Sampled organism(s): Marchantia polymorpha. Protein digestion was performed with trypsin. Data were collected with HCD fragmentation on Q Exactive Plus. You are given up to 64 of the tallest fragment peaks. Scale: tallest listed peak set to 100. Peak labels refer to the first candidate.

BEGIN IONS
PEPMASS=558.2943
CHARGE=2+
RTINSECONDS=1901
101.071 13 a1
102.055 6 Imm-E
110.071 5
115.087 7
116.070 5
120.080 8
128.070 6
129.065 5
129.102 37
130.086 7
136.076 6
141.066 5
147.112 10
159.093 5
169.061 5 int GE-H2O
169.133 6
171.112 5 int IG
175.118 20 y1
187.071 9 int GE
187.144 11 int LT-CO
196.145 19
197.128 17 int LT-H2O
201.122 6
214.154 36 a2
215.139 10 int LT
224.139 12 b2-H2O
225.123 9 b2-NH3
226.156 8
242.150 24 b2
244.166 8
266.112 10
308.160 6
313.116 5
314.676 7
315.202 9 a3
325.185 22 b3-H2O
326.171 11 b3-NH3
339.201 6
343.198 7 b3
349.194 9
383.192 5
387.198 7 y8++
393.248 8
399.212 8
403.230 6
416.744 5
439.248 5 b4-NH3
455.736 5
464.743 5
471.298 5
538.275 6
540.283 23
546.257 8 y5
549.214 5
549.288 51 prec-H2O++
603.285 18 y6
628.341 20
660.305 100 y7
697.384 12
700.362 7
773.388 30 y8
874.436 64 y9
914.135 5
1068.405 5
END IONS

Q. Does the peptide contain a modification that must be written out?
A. No modification to report.

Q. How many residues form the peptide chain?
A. 11 residues in total.

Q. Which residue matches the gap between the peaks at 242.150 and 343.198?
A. Observed 101.048, residue mass 101.048, matched to threonine (T).

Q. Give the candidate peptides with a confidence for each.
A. QLTIGGGQGER [0.99]

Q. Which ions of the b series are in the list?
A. b2 and b3.

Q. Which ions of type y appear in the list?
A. y1, y5, y6, y7, y8 and y9.